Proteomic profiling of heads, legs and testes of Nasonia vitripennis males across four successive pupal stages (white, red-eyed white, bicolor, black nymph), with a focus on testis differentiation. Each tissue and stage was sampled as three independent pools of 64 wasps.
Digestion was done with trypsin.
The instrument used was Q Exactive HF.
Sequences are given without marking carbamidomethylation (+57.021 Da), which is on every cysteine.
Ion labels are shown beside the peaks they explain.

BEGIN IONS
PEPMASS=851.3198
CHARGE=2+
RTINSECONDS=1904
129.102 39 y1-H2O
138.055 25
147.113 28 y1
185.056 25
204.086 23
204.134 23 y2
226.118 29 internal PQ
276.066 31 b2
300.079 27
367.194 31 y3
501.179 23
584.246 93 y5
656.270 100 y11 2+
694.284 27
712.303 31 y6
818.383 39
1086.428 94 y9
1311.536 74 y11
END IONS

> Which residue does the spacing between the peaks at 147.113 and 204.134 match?
Gap of 57.021 observed, consistent with residue mass 57.021 for glycine (G).

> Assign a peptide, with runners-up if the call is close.
DCDPQCDVQGCYGK - 99%

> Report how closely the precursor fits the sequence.
Compared with the calculated m/z (851.3187), the error amounts to +1.3 ppm.

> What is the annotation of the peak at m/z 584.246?
m/z 584.246, ion y5, the last 5 residues (GCYGK), charge 1+.